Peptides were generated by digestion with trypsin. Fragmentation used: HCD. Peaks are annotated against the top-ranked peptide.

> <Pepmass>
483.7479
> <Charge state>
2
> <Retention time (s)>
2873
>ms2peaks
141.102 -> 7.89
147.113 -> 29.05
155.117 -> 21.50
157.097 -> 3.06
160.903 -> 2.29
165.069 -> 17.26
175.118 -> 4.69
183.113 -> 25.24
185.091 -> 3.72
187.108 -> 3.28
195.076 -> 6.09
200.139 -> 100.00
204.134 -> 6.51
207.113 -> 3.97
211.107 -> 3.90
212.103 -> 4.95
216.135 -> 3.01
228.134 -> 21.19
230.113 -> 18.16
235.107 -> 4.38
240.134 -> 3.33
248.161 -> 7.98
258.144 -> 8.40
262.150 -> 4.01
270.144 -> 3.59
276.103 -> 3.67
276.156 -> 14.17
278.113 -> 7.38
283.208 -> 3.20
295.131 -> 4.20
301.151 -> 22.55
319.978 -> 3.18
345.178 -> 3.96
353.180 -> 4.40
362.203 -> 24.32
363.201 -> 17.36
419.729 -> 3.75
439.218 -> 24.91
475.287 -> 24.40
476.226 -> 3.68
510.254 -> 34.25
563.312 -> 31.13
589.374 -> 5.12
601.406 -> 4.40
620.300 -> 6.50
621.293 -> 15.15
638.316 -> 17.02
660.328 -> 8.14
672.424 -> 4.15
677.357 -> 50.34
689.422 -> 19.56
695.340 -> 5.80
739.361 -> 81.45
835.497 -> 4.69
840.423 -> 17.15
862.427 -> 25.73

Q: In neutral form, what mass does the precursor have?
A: Neutral mass: 965.481 Da; formula: (m/z − 1.00728) × 2.

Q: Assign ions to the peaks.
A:
- 147.113: y1
- 200.139: a2
- 207.113: int AY-CO
- 211.107: b2-NH3
- 212.103: int TQ-H2O
- 228.134: b2
- 230.113: int TQ
- 235.107: int AY
- 258.144: y2-H2O
- 276.156: y2
- 301.151: int TQA
- 439.218: y3
- 510.254: y4
- 620.300: y5-H2O
- 621.293: y5-NH3
- 638.316: y5
- 739.361: y6

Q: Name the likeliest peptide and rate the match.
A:
1) NLTQAYEK (99%)

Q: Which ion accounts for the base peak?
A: The peak at m/z 200.139 is the ion a2, which here means the first 2 residues (NL), charge 1+, minus CO.

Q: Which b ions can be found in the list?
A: b2.

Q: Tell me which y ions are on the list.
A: y1, y2, y3, y4, y5 and y6.